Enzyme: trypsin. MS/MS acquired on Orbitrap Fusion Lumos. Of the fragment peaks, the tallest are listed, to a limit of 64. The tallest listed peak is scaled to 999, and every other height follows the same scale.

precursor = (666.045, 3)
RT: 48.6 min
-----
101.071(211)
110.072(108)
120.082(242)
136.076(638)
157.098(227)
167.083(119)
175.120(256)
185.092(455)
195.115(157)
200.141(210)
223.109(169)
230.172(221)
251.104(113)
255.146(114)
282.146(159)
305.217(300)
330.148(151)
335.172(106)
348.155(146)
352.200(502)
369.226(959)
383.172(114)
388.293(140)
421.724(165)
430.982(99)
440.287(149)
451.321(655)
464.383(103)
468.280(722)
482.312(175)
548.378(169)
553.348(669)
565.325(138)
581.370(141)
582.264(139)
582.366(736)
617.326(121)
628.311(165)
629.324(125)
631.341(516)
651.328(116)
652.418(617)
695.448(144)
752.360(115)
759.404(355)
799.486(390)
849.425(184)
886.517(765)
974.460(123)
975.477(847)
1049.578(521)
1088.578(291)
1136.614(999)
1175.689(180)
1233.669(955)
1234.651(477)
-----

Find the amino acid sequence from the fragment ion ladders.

Taking the precursor at m/z 666.045 with its charge of 3+, we get a neutral mass of 1995.113 Da.

For the y series, read from the C-terminus and start from water plus a proton (19.018):
y1 451.321: +432.303 = K(+304.21)
y2 582.366: +131.045 = M
y3 695.448: +113.082 = L/I
From the final y ion to the whole peptide (MH+): 1300.67 = a gap, not read here

b ladder (N-terminus first), start = proton (1.007):
b1 468.280: +467.273 = Y with the terminal +304.21
b2 631.341: +163.061 = Y
b3 759.404: +128.063 = Q
b5 975.477: +216.073 = a gap that fits D + T, or E + S (order open)
b6 1088.578: +113.101 = L/I

The complement of y 695.448 lies 213.10 from b 1088.578: a gap that fits N + V (order open)

These singly charged ions give only part of the sequence: [TMTpro]-YYQ<gap 216.073>L<gap 213.10>LMK[TMTpro]. Any L could be I.

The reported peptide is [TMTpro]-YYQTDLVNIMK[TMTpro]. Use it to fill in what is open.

216.073 Da is TD, whose residues add up to 216.075.
213.10 Da is VN, whose residues add up to 213.111.
The whole peptide comes to 1995.100 Da, against 1995.113 measured.

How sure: high
Fragment matches:
y1: 451.321
y2: 582.366
y3: 695.448
b1: 468.280
b2: 631.341
b3: 759.404
b5: 975.477
b6: 1088.578
a1: 440.287
Imm-Q: 101.071
Imm-Y: 136.076
cleaved tag: 305.217